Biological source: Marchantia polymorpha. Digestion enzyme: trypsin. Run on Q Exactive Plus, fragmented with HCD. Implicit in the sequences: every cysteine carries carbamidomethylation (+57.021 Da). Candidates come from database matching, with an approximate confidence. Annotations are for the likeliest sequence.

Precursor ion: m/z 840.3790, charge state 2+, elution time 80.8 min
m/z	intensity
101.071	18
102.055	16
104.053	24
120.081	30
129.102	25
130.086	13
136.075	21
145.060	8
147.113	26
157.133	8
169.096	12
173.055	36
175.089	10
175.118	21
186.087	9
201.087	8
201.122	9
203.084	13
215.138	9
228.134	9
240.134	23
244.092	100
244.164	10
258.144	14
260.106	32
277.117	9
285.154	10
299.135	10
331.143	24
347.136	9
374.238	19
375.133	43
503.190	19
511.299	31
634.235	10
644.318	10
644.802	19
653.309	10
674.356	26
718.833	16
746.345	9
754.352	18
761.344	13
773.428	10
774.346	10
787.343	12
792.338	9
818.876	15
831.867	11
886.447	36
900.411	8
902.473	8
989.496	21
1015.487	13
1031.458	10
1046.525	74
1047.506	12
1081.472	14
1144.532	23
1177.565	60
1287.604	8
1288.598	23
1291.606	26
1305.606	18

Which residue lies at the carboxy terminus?
Lysine, written K.

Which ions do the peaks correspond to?
ion	m/z
y1 +K	147.11
y3 +NL	374.24
y4 +H	511.30
y5 +Y	674.36
y6 +V	773.43
y7 +E	902.47
y8 +S	989.50
y9 +G	1046.53
y10 +M	1177.57
y11 +Q	1305.61
y11^2	653.31
y12^2 +M	718.83
y13^2 +A	754.35
b1 +(+43.01)-E	173.06
b2 +A	244.09
b3 +M	375.13
b4 +Q	503.19
b5 +M	634.24
y1-H2O	129.10
y1-NH3	130.09
y11-H2O	1287.60
y11-NH3	1288.60
y11-H2O^2	644.32
y11-NH3^2	644.80
a1	145.06
a3	347.14
precursor-NH3^2	831.87
AM-CO internal	175.09
AM internal	203.08
NL internal	228.13
MQ internal	260.11
AMQ internal	331.14
Imm-Q	101.07
Imm-E	102.06
Imm-M	104.05
Imm-Y	136.08

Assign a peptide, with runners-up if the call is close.
(+43.01)-EAMQMGSEVYHNLK
Assignment confidence: 0.90